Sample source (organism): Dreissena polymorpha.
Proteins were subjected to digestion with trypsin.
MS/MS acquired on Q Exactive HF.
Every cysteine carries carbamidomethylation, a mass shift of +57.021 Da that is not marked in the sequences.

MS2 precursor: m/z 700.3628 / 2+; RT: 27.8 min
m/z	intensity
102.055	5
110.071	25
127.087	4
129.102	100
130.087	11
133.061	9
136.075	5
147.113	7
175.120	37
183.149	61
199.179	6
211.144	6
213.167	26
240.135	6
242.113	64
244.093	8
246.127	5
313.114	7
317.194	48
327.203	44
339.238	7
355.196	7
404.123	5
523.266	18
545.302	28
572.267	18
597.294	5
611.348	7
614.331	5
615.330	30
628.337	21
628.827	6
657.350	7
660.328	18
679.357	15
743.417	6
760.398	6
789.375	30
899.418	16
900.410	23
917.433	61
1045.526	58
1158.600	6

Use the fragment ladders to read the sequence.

For the precursor at m/z 700.3628 in charge state 2+, the neutral mass is 1398.711 Da.

Reading from the C-terminal end, the y series starts at water plus a proton (19.018):
y1 175.120: +156.102 = R
y3 317.194: +142.074 = perhaps A + A
y5 545.302: +228.108 = a gap that could be D + L/I, or E + V, or M + P
y6 660.328: +115.026 = D
y7 789.375: +129.047 = E
y8 917.433: +128.058 = Q
y9 1045.526: +128.093 = K
y10 1158.600: +113.074 = L/I
MH+ - last y ion: 241.12 = unidentified residues

With a proton (1.007) as the starting point, the b ladder from the N-terminus reads:
b? 242.113: +241.106 = unidentified residues
b? 355.196: +113.083 = L/I
b? 611.348: +256.152 = a gap that could be K + Q

Together the steps give (241.106 Da)LKQED(228.108 Da)(142.074 Da)R, with each open stretch written as its mass. Read L as L or I.

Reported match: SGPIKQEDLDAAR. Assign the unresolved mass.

241.106 Da is SGP, whose residues add up to 241.106.
228.108 Da is LD, whose residues add up to 228.111.
142.074 Da is AA, whose residues add up to 142.074.
Whole peptide: calculated 1398.710 Da, measured 1398.711.

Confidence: 0.99
Assignments: 102.055 [immonium E], 175.120 [y1], 183.149 [internal-PI-CO], 211.144 [internal-PI], 242.113 [b3], 317.194 [y3], 327.203 [a4], 339.238 [internal-PIK], 355.196 [b4], 523.266 [y9++], 545.302 [y5], 611.348 [b6], 628.337 [y11++], 660.328 [y6], 789.375 [y7], 899.418 [y8-H2O], 900.410 [y8-NH3], 917.433 [y8], 1045.526 [y9], 1158.600 [y10]